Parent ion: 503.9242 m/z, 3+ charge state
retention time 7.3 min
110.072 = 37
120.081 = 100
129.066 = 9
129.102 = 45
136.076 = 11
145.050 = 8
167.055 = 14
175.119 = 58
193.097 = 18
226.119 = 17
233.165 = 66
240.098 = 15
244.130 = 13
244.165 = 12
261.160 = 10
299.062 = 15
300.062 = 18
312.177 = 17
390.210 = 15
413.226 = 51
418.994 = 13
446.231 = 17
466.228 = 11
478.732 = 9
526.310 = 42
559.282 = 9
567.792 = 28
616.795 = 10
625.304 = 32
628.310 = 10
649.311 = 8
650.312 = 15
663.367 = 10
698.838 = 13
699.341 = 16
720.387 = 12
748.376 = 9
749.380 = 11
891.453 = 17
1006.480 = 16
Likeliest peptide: LFDKDGNGHITHR
Match probability: 0.99
Explained intensity: 68% | Cleavages seen: 11 of 12 | Protein match: EF-hand domain-containing protein (CHLRE_03g178350v5, A0A2K3DXK0) | Residues: 26-38 | Taxon: Chlamydomonas reinhardtii | Order not shown by the fragments: G6-N7
Peaks accounted for:
y1	175.119
y2	312.177
y3	413.226
y4	526.310
y5	663.367
y6	720.387
y8	891.453
y8^2+	446.231
y9	1006.480
y10^2+	567.792
y11^2+	625.304
y12^2+	698.838
y12^3+	466.228
b2	261.160
y10-NH3^2+	559.282
y11-NH3^2+	616.795
b4-NH3^2+	244.130
a2	233.165
imm H	110.072
imm F	120.081
y12^2+ 13C	699.341

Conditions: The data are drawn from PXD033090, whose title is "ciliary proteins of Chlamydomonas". The sample material stems from Chlamydomonas reinhardtii. Conditions of this sample: strain: 21gr (CC-1690, mt+); genotype: wild type; material: cilia. Protease for the digest: trypsin. Spectra were recorded on Q Exactive HF using HCD fragmentation.